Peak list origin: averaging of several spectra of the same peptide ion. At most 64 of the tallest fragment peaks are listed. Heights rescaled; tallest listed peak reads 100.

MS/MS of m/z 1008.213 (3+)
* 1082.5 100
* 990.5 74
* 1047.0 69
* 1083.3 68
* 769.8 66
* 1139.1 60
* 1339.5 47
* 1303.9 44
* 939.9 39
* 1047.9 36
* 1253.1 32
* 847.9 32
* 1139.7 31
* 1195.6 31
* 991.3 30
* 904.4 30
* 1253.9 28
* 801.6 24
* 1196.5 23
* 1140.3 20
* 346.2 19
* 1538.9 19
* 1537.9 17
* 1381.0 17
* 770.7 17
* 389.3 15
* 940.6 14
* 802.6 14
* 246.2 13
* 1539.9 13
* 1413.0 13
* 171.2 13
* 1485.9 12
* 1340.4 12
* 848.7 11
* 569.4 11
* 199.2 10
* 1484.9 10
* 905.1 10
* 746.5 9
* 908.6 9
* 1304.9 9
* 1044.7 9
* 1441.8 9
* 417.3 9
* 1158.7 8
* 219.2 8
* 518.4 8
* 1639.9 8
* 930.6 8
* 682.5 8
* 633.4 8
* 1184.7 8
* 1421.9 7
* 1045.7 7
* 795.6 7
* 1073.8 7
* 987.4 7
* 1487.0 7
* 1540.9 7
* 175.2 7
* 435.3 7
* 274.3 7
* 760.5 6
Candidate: VVM[+15.9949]ATDLLALTALRPPGEIGADIAVGSAQ[+0.9840]R, confident
Modified residues: oxidation on M3 and deamidation on Q29
Marked peaks: 1082.5 y22^2, 990.5 y20^2, 1047.0 y21^2, 769.8 y16^2, 1139.1 y23^2, 1339.5 y27^2, 1303.9 y26^2, 939.9 y19^2, 1253.1 y25^2 or b25^2, 847.9 y17^2, 1195.6 y24^2, 904.4 y18^2, 346.2 b3, 1538.9 y16, 389.3 a4, 1539.9 y16 isotope, 1413.0 y28^2, 171.2 a2, 199.2 b2, 1484.9 b14, 746.5 b7, 1044.7 b21-18^2, 1441.8 y15, 417.3 b4, 1158.7 y12, 518.4 b5, 930.6 b9, 633.4 b6, 1073.8 y22-18^2, 175.2 y1

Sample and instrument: Sample: Zea mays. Fragmentation by HCD. Low-resolution MS/MS; allow 0.5 m/z on fragment masses.